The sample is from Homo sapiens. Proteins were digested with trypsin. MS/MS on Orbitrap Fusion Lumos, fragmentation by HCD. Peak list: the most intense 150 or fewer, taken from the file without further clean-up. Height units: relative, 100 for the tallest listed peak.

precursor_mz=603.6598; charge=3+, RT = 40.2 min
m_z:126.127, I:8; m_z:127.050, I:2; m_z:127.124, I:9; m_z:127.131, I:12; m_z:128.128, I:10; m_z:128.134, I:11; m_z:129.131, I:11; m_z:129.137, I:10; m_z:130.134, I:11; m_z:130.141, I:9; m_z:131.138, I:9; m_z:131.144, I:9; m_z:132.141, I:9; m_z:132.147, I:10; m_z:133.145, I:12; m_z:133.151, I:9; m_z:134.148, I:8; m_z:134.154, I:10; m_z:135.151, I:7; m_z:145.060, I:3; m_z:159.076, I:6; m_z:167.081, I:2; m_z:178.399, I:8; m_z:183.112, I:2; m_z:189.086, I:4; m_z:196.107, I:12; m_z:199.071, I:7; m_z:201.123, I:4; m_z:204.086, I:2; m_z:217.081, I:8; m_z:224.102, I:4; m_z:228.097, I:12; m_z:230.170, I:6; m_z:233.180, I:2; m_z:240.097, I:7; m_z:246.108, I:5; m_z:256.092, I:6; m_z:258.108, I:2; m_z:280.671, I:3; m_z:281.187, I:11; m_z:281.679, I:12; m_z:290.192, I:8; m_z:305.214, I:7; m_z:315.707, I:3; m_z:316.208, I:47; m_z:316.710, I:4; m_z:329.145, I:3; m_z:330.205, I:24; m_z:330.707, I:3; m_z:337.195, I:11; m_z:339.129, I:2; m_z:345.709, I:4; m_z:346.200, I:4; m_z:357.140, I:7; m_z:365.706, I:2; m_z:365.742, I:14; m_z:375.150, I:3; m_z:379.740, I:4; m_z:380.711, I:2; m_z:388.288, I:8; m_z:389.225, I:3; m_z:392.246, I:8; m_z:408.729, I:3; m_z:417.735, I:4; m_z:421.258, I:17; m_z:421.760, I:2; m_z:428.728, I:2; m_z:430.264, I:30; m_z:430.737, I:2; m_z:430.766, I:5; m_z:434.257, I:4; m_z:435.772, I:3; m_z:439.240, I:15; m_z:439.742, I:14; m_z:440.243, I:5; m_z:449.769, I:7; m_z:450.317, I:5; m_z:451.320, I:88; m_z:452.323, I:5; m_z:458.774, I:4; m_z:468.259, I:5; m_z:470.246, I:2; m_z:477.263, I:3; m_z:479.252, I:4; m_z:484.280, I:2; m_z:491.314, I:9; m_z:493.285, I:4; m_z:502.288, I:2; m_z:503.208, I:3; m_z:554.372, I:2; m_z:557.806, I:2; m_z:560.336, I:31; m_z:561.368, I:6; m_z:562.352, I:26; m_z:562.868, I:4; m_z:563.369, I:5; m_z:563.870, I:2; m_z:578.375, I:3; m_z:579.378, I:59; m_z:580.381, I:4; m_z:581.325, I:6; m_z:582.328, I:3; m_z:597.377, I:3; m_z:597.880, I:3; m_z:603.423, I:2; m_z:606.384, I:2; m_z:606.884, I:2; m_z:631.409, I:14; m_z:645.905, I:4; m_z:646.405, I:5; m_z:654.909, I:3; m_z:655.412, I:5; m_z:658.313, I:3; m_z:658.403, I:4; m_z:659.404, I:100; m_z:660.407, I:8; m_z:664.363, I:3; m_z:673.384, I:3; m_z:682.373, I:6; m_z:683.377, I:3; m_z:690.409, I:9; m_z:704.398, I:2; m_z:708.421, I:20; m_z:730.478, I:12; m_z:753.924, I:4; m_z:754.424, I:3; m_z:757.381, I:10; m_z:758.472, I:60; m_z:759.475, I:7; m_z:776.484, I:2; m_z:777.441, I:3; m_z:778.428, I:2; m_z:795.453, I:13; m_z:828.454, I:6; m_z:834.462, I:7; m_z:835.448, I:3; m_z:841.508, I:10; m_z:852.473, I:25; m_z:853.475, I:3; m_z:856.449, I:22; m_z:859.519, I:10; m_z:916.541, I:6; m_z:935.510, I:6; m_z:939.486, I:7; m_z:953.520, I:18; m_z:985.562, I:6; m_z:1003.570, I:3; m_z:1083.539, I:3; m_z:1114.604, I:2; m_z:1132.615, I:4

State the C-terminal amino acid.
Lysine, K.

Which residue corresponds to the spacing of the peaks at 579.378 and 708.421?
Observed difference: 129.043. Matching residue: glutamate (E). Residue mass: 129.043.

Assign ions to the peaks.
659.404	b4-98
451.320	y1
758.472	b5-98
579.378	y2
560.336	b3-98
562.352	y2-17
852.473	y5
856.449	b5
708.421	y3
953.520	y6
795.453	y4
127.131	reporter
228.097	int TGS-18
281.679	y2-17^2
133.145	reporter
128.134	reporter
130.134	reporter
129.131	reporter
134.154	reporter
129.137	reporter
128.128	reporter
859.519	b6-98
132.147	reporter
757.381	b4
132.141	reporter
130.141	reporter
131.138	reporter
131.144	reporter
491.314	b2
127.124	reporter
133.151	reporter
690.409	y3-18
134.148	reporter
290.192	y2^2
392.246	b1
217.081	int SE
126.127	reporter
660.407	b4-98 iso1
199.071	int SE-18
305.214	tag ion
240.097	int EQ-18
834.462	y5-18
135.151	reporter
759.475	b5-98 iso1
939.486	b6-18
916.541	b7-98
159.076	int TG
828.454	a5
561.368	y2-18
935.510	y6-18
246.108	int TGS
468.259	y6-18^2
452.323	y1 iso1
201.123	int VT
580.381	y2 iso1
345.709	y3-18^2
1132.615	b9-98
189.086	int SE-28
417.735	y5-18^2
346.200	y3-17^2
389.225	y4-18^2
777.441	y4-18
1003.570	b8-98
477.263	y6^2
853.475	y5 iso1
375.150	int TGSE
835.448	y5-17
145.060	int GS
1083.539	b8-18
658.313	b3
258.108	int EQ
127.050	int GS-18
183.112	int VT-18
778.428	y4-17

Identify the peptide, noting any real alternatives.
(+304.21)-SVS(+79.97)VVTGSEQK(+304.21)
Estimated probability: 99%

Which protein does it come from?
Centrosomal protein of 131 kDa (CEP131, Q9UPN4), residues 45 to 55.

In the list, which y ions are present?
y1, y2, y3, y4, y5 and y6.

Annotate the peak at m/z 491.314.
m/z 491.314 = b2; the first 2 residues (SV), charge 1+.